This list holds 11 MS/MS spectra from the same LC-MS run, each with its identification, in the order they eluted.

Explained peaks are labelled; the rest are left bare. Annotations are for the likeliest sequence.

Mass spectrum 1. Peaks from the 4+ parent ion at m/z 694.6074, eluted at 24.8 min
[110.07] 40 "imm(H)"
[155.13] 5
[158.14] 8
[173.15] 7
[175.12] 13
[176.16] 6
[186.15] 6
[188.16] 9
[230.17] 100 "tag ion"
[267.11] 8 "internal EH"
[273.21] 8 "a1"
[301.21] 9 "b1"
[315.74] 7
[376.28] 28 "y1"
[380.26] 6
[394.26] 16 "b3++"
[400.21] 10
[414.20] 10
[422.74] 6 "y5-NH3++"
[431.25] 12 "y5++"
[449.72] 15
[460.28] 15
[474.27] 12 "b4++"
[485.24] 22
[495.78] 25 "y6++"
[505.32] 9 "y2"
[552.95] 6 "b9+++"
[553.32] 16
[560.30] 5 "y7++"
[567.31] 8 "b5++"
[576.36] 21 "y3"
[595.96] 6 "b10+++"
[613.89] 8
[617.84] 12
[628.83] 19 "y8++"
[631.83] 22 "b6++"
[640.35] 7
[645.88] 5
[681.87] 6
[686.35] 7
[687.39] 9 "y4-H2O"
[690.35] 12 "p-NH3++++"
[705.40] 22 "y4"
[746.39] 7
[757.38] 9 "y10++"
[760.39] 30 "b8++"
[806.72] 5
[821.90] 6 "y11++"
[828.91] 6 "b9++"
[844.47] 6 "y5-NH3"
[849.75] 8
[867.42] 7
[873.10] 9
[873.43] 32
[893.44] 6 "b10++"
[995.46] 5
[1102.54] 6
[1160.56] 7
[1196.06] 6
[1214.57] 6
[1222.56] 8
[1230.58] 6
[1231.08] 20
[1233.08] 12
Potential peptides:
1. (+229.16)-AK(+229.16)EC(+57.02)WEQEHEEREAEK(+229.16), confident
Matched intensity: 57%; Backbone bonds with an ion: 13 of 15; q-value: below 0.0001; Protein: Troponin I, slow skeletal muscle (Tnni1, Q9WUZ5)

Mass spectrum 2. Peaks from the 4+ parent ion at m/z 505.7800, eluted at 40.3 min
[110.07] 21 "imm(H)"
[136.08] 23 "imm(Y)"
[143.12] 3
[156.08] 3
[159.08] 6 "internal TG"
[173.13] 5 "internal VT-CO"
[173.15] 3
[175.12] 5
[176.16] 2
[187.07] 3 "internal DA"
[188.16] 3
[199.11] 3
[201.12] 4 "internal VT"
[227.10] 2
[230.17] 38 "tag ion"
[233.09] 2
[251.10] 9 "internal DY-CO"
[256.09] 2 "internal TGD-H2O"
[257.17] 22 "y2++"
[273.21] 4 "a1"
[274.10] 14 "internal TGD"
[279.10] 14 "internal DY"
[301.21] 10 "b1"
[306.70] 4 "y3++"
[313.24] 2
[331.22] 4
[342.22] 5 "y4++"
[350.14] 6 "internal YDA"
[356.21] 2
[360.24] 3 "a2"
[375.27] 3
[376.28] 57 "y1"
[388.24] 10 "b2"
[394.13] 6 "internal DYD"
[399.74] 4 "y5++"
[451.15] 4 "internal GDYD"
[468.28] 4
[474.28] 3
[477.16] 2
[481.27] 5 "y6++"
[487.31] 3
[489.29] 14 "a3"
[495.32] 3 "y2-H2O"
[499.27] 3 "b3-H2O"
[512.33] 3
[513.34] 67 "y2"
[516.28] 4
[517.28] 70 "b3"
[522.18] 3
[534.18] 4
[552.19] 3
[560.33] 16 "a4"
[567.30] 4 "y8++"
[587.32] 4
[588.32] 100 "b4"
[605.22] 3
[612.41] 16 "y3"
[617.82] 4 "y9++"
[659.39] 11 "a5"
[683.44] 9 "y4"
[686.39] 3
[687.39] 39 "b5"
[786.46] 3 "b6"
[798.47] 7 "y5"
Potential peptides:
1. (+229.16)-ASEAVVTGDYDAVHK(+229.16), probable
Matched intensity: 90%; Backbone bonds with an ion: 13 of 14; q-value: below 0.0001; Protein: Myomesin-3 (Myom3, A2ABU4)

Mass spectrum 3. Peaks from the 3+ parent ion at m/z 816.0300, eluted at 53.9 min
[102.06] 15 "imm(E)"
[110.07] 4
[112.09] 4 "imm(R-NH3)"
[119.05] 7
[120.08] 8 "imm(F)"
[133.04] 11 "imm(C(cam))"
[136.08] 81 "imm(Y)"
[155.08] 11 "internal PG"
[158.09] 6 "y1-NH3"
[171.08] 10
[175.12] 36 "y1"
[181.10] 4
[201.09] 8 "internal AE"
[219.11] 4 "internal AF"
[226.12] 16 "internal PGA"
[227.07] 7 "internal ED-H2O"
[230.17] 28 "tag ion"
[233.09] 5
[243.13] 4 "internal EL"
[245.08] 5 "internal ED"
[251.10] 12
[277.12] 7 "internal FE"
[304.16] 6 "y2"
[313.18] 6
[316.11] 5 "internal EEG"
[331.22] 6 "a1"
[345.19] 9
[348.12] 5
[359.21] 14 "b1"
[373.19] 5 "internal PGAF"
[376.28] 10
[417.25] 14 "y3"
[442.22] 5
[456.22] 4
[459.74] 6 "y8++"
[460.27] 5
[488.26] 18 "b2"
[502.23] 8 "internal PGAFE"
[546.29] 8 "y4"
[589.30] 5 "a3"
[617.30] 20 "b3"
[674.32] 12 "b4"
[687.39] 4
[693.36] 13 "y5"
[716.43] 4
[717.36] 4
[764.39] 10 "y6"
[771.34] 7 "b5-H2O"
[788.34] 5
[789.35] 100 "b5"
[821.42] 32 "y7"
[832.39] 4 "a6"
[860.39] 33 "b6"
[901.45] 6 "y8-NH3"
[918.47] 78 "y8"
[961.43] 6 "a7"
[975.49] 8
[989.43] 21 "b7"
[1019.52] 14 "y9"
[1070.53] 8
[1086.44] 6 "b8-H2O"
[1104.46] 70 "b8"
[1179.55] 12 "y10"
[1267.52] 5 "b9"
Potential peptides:
1. (+229.16)-EEEGDAEDYC(+57.02)TPGAFELER, confident
Matched intensity: 87%; Backbone bonds with an ion: 18 of 18; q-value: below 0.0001; Protein: Dual specificity phosphatase 29 (Dusp29, Q8BK84)

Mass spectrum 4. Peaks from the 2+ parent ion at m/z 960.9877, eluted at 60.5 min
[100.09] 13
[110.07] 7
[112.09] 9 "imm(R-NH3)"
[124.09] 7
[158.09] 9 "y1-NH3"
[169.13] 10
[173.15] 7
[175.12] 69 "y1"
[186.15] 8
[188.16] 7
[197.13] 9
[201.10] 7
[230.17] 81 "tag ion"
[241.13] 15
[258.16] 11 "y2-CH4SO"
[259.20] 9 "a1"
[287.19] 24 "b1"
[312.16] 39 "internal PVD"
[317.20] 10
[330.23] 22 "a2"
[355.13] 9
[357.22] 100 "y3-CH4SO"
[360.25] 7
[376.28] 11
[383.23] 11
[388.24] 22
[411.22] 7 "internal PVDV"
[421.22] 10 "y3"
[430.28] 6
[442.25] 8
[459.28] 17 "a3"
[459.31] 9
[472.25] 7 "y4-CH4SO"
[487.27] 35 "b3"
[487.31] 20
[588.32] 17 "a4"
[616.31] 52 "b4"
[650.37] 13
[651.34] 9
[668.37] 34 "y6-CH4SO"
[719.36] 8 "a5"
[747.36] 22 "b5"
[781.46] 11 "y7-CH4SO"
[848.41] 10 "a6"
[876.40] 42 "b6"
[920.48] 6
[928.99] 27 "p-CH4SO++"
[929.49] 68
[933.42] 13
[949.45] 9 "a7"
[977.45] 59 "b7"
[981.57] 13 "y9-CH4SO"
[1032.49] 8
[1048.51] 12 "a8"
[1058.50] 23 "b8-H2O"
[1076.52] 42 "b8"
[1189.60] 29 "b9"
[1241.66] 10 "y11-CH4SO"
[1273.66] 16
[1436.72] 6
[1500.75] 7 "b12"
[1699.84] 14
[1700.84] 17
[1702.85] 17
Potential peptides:
1. (+229.16)-GAEEMETVIPVDVM(+15.99)R, confident
Matched intensity: 69%; Backbone bonds with an ion: 10 of 14; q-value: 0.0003; Protein: Parkinson disease protein 7 homolog (Park7, Q99LX0)

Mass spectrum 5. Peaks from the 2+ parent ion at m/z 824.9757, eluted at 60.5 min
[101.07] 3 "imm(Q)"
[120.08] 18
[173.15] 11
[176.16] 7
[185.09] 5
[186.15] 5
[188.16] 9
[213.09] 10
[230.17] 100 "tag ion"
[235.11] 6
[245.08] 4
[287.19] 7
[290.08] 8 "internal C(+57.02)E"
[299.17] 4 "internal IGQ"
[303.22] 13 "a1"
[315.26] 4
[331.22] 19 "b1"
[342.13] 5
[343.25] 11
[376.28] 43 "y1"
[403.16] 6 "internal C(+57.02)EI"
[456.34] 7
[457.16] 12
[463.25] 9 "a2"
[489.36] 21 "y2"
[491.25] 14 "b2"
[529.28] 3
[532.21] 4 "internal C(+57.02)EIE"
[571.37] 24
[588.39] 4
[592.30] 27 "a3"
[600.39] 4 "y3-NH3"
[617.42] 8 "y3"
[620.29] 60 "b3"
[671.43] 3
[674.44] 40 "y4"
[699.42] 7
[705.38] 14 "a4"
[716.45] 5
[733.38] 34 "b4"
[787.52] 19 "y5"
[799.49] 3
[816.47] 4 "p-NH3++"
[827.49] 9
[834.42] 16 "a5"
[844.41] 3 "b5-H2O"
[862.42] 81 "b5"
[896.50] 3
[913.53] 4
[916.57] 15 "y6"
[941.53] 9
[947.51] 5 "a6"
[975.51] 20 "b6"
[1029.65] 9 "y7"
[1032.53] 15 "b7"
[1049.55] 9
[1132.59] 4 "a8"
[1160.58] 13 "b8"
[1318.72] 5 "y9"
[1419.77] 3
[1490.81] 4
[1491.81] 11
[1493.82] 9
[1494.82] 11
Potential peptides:
1. (+229.16)-TC(+57.02)EIEIGQLK(+229.16), confident
Matched intensity: 73%; Backbone bonds with an ion: 9 of 9; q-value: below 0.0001; Protein: Titin (Ttn, A2ASS6)

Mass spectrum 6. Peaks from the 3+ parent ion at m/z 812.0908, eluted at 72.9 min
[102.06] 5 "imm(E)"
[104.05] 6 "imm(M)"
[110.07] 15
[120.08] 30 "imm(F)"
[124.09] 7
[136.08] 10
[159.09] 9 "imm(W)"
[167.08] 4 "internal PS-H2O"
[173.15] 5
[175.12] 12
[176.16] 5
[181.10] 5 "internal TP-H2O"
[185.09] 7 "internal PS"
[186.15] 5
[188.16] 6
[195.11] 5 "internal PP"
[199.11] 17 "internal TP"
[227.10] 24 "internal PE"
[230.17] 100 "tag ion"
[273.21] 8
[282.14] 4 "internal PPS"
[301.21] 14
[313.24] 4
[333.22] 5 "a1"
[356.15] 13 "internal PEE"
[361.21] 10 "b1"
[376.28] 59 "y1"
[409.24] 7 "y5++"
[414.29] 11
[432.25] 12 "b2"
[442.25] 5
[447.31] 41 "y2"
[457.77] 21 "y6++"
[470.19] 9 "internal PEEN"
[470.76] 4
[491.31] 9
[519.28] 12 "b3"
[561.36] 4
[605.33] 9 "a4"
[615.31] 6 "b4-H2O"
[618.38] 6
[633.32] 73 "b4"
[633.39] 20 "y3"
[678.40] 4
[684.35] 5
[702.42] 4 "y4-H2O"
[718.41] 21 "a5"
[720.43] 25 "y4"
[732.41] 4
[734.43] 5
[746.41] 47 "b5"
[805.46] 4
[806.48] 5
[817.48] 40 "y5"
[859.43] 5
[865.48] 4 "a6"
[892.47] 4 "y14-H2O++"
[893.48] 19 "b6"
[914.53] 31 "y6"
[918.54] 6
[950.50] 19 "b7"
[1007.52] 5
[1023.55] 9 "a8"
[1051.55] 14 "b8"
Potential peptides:
1. (+229.16)-MASNIFGTPEENPPSWAK(+229.16), confident
Matched intensity: 81%; Backbone bonds with an ion: 14 of 17; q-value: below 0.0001; Protein: Jupiter microtubule associated homolog 1 (Jpt1, P97825)

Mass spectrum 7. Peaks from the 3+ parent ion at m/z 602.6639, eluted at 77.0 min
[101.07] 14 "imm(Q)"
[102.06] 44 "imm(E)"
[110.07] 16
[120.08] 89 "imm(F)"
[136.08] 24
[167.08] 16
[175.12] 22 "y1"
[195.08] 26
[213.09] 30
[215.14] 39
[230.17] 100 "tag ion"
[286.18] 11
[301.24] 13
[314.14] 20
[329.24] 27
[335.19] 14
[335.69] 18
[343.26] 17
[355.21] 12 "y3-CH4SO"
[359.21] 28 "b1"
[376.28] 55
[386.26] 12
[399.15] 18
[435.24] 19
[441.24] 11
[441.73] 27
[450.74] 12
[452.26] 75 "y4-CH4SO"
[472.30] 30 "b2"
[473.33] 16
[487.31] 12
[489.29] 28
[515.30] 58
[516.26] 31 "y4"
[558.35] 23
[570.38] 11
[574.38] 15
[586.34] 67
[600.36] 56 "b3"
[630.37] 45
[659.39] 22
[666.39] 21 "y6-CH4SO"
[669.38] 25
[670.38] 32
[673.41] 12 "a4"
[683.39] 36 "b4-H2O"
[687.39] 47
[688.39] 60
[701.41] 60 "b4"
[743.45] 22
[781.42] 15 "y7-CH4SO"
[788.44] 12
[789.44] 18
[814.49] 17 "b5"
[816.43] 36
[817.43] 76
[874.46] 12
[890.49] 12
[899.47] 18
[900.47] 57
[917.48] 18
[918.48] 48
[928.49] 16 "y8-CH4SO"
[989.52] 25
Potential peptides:
1. (+229.16)-ELQTIFDTLPPM(+15.99)R, confident
Matched intensity: 35%; Backbone bonds with an ion: 7 of 12; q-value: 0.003; Protein: Dystrophin (Dmd, P11531)

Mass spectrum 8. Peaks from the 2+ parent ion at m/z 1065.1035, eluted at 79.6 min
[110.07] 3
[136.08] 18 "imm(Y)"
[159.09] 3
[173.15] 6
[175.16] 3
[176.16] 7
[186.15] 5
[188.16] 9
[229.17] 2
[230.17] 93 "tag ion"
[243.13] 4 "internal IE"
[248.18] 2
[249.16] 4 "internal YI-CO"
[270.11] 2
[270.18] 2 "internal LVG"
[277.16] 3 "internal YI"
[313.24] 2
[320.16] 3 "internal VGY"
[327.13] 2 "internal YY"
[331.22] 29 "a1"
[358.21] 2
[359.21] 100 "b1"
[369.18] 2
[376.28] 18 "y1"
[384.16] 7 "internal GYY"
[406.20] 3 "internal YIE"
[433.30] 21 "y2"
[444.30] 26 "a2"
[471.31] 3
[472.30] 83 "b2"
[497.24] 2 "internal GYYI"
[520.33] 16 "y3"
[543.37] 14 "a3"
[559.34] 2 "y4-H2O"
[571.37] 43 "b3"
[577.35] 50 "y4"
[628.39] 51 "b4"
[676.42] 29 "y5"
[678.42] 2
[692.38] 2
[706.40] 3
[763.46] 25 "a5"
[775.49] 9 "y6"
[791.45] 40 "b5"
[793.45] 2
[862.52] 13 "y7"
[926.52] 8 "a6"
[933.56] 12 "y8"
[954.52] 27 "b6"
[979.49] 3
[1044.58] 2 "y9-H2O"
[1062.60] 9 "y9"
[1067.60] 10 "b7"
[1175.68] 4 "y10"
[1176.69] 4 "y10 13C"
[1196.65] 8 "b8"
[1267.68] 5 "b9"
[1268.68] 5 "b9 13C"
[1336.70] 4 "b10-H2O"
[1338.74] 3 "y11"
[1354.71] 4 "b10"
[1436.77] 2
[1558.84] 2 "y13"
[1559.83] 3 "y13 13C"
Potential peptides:
1. (+229.16)-ELVGYYIEASVVGSGK(+229.16), confident
Matched intensity: 93%; Backbone bonds with an ion: 15 of 15; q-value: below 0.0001; Protein: Myomesin-1 (Myom1, Q62234)

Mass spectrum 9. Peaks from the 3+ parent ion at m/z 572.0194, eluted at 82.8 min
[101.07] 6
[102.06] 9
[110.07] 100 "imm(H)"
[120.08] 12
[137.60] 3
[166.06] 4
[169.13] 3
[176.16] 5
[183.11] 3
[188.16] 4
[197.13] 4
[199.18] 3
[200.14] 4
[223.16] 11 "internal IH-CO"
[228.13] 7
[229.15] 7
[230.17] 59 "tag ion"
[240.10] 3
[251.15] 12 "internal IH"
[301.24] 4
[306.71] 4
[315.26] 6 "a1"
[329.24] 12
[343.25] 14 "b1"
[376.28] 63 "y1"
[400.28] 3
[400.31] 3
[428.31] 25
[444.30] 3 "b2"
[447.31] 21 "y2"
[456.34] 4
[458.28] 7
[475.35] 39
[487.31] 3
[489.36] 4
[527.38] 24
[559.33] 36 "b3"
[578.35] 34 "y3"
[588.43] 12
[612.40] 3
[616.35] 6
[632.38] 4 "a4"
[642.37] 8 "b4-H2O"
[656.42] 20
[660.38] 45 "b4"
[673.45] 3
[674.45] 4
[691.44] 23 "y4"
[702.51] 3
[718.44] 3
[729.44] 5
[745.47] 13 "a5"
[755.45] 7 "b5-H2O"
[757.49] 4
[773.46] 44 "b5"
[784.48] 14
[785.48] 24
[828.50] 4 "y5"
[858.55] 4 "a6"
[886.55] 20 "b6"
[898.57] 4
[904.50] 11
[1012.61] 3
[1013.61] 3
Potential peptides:
1. (+229.16)-ITDTLIHLMAK(+229.16), confident
Matched intensity: 62%; Backbone bonds with an ion: 10 of 10; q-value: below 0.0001; Protein: Estrogen receptor (Esr1, P19785)
Likely co-fragmented peptide: (+229.16)-VVVEQLNLLVK(+229.16), 3+, precursor 571.38. Ions: b2 428.31, y2 475.35, b3 527.38, y3 588.43, b4 656.42, b5 784.48

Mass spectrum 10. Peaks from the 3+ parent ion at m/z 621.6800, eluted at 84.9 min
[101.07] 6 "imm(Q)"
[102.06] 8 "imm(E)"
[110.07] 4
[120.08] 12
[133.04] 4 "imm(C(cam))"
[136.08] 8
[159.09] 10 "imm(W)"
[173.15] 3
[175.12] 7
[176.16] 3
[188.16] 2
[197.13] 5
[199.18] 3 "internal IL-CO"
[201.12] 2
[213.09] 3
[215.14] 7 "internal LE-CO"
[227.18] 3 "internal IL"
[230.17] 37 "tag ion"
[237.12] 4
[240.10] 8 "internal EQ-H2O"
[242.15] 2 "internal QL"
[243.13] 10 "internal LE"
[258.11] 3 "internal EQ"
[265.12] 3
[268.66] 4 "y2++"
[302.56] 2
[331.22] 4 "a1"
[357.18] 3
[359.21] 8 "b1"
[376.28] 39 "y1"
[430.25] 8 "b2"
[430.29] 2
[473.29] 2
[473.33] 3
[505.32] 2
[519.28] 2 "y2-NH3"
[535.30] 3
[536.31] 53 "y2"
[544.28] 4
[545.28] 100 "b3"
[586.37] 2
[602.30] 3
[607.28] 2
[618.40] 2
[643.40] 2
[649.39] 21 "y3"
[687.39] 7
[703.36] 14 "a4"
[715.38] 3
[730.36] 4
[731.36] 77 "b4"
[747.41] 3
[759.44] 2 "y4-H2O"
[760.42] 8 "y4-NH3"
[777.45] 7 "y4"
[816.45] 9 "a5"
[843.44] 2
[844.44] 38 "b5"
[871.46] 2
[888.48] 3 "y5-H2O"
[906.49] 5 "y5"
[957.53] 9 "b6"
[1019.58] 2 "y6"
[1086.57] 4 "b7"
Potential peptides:
1. (+229.16)-EADWILEQLC(+57.02)K(+229.16), confident
Matched intensity: 82%; Backbone bonds with an ion: 10 of 10; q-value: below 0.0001; Protein: Alpha-ketoglutarate-dependent dioxygenase alkB homolog 3 (Alkbh3, Q8K1E6)

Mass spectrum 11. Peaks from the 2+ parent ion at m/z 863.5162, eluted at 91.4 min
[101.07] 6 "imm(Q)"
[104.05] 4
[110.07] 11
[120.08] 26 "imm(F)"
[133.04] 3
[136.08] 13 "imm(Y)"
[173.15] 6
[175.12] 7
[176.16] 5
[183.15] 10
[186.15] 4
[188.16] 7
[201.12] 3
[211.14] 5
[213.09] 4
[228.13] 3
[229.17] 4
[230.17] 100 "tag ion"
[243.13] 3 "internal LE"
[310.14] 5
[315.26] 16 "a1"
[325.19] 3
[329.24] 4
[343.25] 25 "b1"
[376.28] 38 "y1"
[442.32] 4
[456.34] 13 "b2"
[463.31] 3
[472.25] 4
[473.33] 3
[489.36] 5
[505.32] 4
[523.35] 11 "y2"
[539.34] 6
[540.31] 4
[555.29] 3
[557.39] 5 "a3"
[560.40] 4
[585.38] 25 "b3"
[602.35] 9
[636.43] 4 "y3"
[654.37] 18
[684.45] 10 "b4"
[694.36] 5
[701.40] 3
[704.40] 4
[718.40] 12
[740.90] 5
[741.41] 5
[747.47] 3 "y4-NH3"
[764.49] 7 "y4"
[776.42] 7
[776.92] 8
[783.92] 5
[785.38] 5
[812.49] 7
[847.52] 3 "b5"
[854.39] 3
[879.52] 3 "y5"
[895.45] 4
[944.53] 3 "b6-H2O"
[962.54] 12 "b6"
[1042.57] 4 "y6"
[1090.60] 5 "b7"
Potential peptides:
1. (+229.16)-LLEVYDQLFK(+229.16), confident
Matched intensity: 60%; Backbone bonds with an ion: 9 of 9; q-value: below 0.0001; Protein: Nuclear pore complex protein Nup155 (Nup155, Q99P88)

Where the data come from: Sample from Mus musculus. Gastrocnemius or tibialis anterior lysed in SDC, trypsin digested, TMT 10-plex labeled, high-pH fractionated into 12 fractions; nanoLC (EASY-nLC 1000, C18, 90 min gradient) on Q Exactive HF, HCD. Sample details: material: skeletal muscle. Digestion was done with trypsin. The data come from Q Exactive HF.